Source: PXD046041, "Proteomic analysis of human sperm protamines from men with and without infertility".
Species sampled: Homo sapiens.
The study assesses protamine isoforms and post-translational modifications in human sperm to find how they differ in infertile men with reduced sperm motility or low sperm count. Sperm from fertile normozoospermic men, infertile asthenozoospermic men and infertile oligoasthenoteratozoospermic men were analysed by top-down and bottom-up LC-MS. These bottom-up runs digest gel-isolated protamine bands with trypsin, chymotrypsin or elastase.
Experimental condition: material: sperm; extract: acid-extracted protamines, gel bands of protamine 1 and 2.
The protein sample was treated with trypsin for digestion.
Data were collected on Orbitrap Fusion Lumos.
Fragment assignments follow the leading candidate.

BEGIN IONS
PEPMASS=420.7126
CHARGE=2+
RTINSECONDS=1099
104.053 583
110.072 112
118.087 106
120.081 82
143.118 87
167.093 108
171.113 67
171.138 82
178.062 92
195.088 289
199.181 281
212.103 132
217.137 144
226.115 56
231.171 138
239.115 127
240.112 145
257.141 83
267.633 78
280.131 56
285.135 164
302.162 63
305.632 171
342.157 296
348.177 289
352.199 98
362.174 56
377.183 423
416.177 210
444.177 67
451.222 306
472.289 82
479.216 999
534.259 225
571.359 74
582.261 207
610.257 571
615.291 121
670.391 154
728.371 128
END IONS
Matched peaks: imm. M at 104.053; imm. H at 110.072; y1 at 118.087; imm. F at 120.081; a2 at 167.093; b2 at 195.088; y2 at 231.171; b4(2+) at 240.112; internal-HF-28 at 257.141; internal-HF at 285.135; b5(2+) at 305.632; b3 at 342.157; b6(2+) at 362.174; internal-FHM at 416.177; a4 at 451.222; b4 at 479.216; a5 at 582.261; b5 at 610.257
Proposed peptide: GHFHMIV - 95%
Mods: none
Molecular formula: C39H57N11O8S
Share of listed intensity explained: 61%
Backbone bonds with an ion: 5 of 6
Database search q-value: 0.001
Taxon: Homo sapiens
Order taken from the database: G1-H2